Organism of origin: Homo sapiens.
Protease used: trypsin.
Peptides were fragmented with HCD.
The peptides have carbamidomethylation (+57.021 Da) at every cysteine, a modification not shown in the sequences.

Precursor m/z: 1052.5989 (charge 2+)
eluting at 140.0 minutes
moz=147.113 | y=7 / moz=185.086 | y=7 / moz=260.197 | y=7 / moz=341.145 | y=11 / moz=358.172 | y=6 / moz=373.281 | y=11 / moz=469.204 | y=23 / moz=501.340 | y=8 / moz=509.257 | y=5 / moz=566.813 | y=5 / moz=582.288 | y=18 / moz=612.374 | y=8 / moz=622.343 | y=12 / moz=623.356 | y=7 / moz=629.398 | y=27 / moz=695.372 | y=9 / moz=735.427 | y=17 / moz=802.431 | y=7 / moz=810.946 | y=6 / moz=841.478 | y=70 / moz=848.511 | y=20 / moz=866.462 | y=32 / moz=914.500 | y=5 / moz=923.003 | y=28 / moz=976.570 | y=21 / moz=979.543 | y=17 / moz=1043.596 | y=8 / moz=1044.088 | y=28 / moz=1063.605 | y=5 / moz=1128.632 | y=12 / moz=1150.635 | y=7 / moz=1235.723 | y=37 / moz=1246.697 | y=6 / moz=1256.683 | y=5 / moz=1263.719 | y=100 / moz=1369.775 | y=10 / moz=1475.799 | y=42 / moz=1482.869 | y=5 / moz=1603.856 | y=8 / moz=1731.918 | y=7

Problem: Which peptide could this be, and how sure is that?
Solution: RQSHLLLQSSIPDQQLLK
Certainty: 99%

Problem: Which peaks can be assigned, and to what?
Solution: {"147.11": "y1", "260.20": "y2", "373.28": "y3", "501.34": "y4", "629.40": "y5", "841.48": "y7", "1128.63": "y10", "1256.68": "y11", "1369.78": "y12", "509.26": "b4", "622.34": "b5", "735.43": "b6", "848.51": "b7", "976.57": "b8", "1063.61": "b9", "1150.64": "b10", "1263.72": "b11", "1475.80": "b13", "1603.86": "b14", "802.43": "b14++", "1731.92": "b15", "866.46": "b15++", "923.00": "b16++", "979.54": "b17++", "612.37": "y5-NH3", "566.81": "b10-H2O++", "1246.70": "b11-NH3", "623.36": "b11-H2O++", "1235.72": "a11", "1043.60": "prec-H2O++", "1044.09": "prec-NH3++", "341.15": "int(PDQ)", "469.20": "int(PDQQ)", "582.29": "int(PDQQL)", "695.37": "int(PDQQLL)"}